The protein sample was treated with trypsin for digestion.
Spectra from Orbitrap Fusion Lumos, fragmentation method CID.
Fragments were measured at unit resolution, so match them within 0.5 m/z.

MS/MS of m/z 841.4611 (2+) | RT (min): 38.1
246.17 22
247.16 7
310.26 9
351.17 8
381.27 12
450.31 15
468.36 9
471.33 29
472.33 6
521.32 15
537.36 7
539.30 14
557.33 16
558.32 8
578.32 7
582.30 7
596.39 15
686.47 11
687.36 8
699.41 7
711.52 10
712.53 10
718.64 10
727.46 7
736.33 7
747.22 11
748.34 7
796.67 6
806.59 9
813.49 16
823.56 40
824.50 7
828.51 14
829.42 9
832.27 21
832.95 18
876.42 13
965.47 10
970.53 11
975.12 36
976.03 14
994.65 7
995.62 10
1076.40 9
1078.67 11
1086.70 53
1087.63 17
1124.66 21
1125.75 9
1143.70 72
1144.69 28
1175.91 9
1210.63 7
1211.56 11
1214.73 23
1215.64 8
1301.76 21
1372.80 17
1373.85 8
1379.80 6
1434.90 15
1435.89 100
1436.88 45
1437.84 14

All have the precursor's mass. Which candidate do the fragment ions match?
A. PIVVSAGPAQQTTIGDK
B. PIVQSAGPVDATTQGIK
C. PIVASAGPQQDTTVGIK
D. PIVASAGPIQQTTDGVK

Option D: PIVASAGPIQQTTDGVK. Counting the matched b and y ions gives 5 for A, 8 for B, 12 for C and 18 for D.

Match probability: 99%
Peaks accounted for:
y2 246.17
y8 876.42
y10 1086.70
y11 1143.70
y12 1214.73
y13 1301.76
y14 1372.80
y15²⁺ 736.33
b3 310.26
b4 381.27
b5 468.36
b6 539.30
b7 596.39
b9 806.59
b14 1379.80
y15-H2O²⁺ 727.46
b5-H2O 450.31
b6-H2O 521.32
b7-H2O 578.32
y10 iso1 1087.63
y11 iso1 1144.69
y12 iso1 1215.64
y14 iso1 1373.85